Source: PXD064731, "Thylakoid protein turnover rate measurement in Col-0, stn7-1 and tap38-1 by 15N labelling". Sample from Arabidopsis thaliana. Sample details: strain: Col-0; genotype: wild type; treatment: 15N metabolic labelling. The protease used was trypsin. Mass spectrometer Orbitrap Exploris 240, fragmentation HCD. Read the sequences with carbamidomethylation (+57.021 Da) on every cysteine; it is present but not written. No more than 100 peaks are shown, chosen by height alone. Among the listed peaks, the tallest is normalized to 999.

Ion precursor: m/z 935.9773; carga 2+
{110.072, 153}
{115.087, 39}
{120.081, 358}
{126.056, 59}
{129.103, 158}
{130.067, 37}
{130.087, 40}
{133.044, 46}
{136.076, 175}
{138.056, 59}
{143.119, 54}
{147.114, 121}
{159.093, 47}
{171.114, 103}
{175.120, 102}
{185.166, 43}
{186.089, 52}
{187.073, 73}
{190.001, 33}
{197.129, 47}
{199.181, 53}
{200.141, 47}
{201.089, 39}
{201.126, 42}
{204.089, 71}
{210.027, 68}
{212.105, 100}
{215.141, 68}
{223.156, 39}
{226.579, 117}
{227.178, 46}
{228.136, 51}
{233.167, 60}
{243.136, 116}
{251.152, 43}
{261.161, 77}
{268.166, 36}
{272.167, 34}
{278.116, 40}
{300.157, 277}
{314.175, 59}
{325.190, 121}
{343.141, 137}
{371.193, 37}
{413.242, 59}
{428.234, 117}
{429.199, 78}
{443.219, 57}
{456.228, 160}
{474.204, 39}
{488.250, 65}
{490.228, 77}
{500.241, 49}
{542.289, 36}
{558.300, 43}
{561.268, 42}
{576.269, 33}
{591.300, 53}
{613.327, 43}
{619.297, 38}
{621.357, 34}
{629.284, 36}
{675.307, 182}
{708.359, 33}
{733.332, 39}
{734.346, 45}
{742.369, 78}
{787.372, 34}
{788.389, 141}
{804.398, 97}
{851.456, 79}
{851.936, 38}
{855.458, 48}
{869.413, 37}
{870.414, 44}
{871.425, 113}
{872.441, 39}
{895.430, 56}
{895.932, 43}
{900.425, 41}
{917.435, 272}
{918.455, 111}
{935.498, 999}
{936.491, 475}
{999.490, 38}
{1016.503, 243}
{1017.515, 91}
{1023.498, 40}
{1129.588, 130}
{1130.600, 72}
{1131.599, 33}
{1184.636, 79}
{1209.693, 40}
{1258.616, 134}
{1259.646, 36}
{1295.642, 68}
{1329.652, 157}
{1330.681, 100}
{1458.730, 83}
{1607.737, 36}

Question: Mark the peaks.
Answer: y1 +K at 147.114; y4 +NND at 490.228; y5 +A at 561.268; y6 +N at 675.307; y7 +I at 788.389; y8 +E at 917.435; y9 +V at 1016.503; y10 +L at 1129.588; y11 +E at 1258.616; y12 +A at 1329.652; y13 +E at 1458.730; b2 +LG at 171.114; b3 +E at 300.157; b4 +L at 413.242; b5 +E at 542.289; b6 +A at 613.327; b7 +E at 742.369; b8 +L at 855.458; y1-H2O at 129.103; y1-NH3 at 130.087; y8-NH3 at 900.425; y9-NH3 at 999.490; y9-NH3²⁺ at 500.241; y16-H2O²⁺ at 870.414; a2 at 143.119; a3 at 272.167; int(LEA) at 314.175; int(GELE) at 429.199; int(ELEA) at 443.219; y9 iso1 at 1017.515; y10 iso1 at 1130.600; y10 iso2 at 1131.599

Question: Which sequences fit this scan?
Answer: LGELEAELVEINANNDK
Posterior probability: 99%

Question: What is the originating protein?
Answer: V-type proton ATPase subunit a3 (VHA-a3, Q8W4S4), residues 110 to 126 (shared; other genes: 3).

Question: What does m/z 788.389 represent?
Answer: The peak at m/z 788.389 is assigned to y7, which represents the last 7 residues (INANNDK), charge 1+.